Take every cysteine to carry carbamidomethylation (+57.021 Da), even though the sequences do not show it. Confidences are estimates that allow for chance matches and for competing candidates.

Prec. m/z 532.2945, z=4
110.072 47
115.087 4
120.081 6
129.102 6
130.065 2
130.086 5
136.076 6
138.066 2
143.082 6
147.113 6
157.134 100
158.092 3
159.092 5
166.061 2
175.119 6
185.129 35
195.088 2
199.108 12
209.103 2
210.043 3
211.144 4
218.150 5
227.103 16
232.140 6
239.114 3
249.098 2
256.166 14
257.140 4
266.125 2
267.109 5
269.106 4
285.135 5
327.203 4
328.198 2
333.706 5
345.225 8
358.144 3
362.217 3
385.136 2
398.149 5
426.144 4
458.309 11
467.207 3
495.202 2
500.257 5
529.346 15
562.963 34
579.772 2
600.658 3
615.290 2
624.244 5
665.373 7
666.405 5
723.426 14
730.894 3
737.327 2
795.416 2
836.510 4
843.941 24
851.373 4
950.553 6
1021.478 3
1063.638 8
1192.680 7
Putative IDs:
1. AIAAIPEMHELNIGHAIIGR (0.99)
Mods: none
Theoretical neutral mass: 2125.1466 Da
Share of listed intensity explained: 84%
Protein match: Pyridoxine 5'-phosphate synthase (pdxJ, P0A795)
Protein positions: 202-221
Taxon: Escherichia coli
Observed mass: 2125.149 Da
Assigned peaks: 110.072: Imm-H | 115.087: internal AA-CO | 143.082: internal AA | 157.134: a2 | 158.092: y1-NH3 | 175.119: y1 | 185.129: b2 | 195.088: internal GH | 199.108: internal PE-CO | 209.103: internal HA | 211.144: internal IP | 227.103: internal PE | 232.140: y2 | 239.114: internal HE-CO | 249.098: internal HE-H2O | 256.166: b3 | 266.125: internal GHA | 267.109: internal HE | 269.106: internal MH | 327.203: b4 | 328.198: y3-NH3 | 333.706: y6^2 | 345.225: y3 | 358.144: internal PEM | 362.217: y7^2 | 398.149: internal EMH | 458.309: y4 | 495.202: internal PEMH | 529.346: y5 | 562.963: y15^3 | 600.658: y16^3 | 624.244: internal PEMHE | 665.373: y12^2 | 666.405: y6 | 723.426: y7 | 737.327: internal PEMHEL | 795.416: y14^2 | 836.510: y8 | 843.941: y15^2 | 950.553: y9 | 1063.638: y10 | 1192.680: y11

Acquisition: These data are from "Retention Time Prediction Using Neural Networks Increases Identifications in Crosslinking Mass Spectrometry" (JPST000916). The sample derives from Escherichia coli. Conditions of this sample: strain: K-12 BW25113; material: cell lysate (soluble high molecular weight proteome); treatment: crosslinked with disuccinimidyl suberate; extract: SEC fractions pooled, SCX and hSAX fractionation; fraction: SCX 18, hSAX 10. The proteins were cleaved with trypsin. Spectra from Q Exactive.